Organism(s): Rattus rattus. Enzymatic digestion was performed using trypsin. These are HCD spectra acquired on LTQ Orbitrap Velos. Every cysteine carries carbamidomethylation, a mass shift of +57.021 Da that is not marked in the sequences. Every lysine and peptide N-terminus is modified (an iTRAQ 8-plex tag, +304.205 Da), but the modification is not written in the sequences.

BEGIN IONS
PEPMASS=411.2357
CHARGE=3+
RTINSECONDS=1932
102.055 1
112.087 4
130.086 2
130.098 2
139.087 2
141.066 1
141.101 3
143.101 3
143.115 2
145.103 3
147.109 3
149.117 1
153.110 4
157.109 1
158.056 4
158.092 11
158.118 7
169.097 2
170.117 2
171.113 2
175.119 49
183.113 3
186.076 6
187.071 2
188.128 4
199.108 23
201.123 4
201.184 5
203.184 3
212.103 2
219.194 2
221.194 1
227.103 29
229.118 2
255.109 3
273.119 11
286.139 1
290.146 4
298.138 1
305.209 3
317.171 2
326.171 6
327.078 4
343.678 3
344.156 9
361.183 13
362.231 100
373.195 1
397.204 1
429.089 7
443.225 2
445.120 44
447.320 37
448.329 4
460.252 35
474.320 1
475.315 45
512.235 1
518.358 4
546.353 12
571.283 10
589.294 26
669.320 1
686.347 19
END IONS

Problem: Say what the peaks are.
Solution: 175.119 -> y1 | 290.146 -> y2 | 361.183 -> y3 | 460.252 -> y4 | 589.294 -> y5 | 686.347 -> y6 | 343.678 -> y6(2+) | 362.231 -> b1 | 475.315 -> b2 | 546.353 -> b3 | 157.109 -> y1-H2O | 158.092 -> y1-NH3 | 273.119 -> y2-NH3 | 344.156 -> y3-NH3 | 443.225 -> y4-NH3 | 571.283 -> y5-H2O | 669.320 -> y6-NH3 | 447.320 -> a2 | 518.358 -> a3 | 141.101 -> int AP-CO | 143.115 -> int VA-CO | 169.097 -> int AP | 171.113 -> int VA | 187.071 -> int AD | 199.108 -> int PE-CO | 201.123 -> int EV-CO | 227.103 -> int PE | 229.118 -> int EV | 286.139 -> int VAD | 298.138 -> int APE | 326.171 -> int PEV | 397.204 -> int APEV | 512.235 -> int PEVAD | 102.055 -> imm E | 112.087 -> imm R-NH3 | 305.209 -> whole tag | 448.329 -> a2 iso1

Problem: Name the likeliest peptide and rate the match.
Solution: GLAPEVADR (prob. 0.99)